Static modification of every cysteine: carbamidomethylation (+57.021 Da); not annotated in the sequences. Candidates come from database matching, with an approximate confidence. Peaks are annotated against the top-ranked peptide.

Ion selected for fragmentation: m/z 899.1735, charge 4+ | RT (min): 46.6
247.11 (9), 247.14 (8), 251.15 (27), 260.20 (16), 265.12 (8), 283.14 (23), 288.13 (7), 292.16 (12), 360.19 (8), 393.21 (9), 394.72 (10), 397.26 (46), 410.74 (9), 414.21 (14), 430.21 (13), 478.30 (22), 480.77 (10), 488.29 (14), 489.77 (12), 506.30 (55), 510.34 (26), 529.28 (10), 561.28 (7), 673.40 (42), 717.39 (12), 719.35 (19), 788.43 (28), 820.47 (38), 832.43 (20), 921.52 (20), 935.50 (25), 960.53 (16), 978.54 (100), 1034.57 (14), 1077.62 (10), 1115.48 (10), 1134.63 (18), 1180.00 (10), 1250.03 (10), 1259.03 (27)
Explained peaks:
m/z 260.20: y2+
m/z 397.26: y3+
m/z 510.34: y4+
m/z 673.40: y5+
m/z 820.47: y6+
m/z 410.74: y6++
m/z 921.52: y7+
m/z 978.54: y8+
m/z 489.77: y8++
m/z 1077.62: y9+
m/z 1134.63: y10+
m/z 292.16: b2+
m/z 393.21: b3+
m/z 506.30: b4+
m/z 717.39: b6+
m/z 788.43: b7+
m/z 394.72: b7++
m/z 935.50: b8+
m/z 1034.57: b9+
m/z 1115.48: b18++
m/z 1180.00: b19++
m/z 1259.03: b21++
m/z 960.53: y8-H2O+
m/z 480.77: y8-H2O++
m/z 488.29: b4-H2O+
m/z 1250.03: b21-H2O++
m/z 478.30: a4+
m/z 247.11: int(YT-H2O)
m/z 247.14: int(FV)
m/z 251.15: int(LH)
m/z 265.12: int(YT)
m/z 283.14: int(PNA)
m/z 414.21: int(YLH)
m/z 430.21: int(PNAF)
m/z 529.28: int(PNAFV)
m/z 561.28: int(FYLH)
Rank 1: KYTIPNAFVM[+15.9949]EYEEHMDDETGVGTFYLHIK [uncertain]; KYTIPNAFVMEYEEHM[+15.9949]DDETGVGTFYLHIK [uncertain]
Organism: Roseburia intestinalis; Precursor neutral mass: 3592.665 Da

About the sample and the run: This one is from Roseburia intestinalis L1-82. Experimental condition: strain: L1-82; genome: PRJNA30005; medium: YCFA with 0.5% glucose; time: mid-exponential phase. The proteins were cleaved with trypsin. Peptides were fragmented with HCD and the spectra were recorded on Q Exactive.